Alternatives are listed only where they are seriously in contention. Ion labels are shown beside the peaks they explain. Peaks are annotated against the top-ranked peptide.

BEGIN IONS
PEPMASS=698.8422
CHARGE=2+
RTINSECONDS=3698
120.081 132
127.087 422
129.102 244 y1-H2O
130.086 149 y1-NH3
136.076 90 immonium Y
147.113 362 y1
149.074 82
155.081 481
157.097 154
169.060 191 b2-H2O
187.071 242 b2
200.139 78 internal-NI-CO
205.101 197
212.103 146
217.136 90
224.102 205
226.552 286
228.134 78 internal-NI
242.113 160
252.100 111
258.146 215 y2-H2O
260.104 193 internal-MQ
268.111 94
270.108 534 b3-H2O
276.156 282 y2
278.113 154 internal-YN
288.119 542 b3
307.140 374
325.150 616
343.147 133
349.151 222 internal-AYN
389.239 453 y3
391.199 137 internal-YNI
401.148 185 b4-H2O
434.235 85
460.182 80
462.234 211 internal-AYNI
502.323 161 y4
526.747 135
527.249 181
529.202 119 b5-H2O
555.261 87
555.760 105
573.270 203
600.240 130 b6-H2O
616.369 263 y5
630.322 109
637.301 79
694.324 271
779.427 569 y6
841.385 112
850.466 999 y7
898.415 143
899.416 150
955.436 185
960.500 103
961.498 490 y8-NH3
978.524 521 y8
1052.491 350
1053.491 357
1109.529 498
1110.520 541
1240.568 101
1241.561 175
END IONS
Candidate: EGTMQAYNILEK (confident)
Mods: none | Molecular formula: C60H97N15O21S | Calculated mass: 1395.6704 Da | Error: -0.4 ppm | Backbone bonds with an ion: 10 of 11 | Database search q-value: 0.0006 | Source protein: 4Fe-4S dicluster domain-containing protein (CBS1_01715, A0ABX5QUE9) | Residues: 490-501 | Species: Fervidobacterium changbaicum | Stretches of unproven order: E1-G2
Likely interfering peptide: GPMGPGGFGGFGGSGR, 2+, precursor 697.82. Ions: b2 155.08, y7 637.30, y8 694.32, y10 898.42, y11 955.44, y12 1052.49

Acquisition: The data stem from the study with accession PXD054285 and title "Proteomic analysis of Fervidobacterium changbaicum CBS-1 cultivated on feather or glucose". Sampled organism(s): Fervidobacterium changbaicum. The sample: strain: CBS-1; genome: CP026721. Enzyme: trypsin. Instrument used: Orbitrap Exploris 480.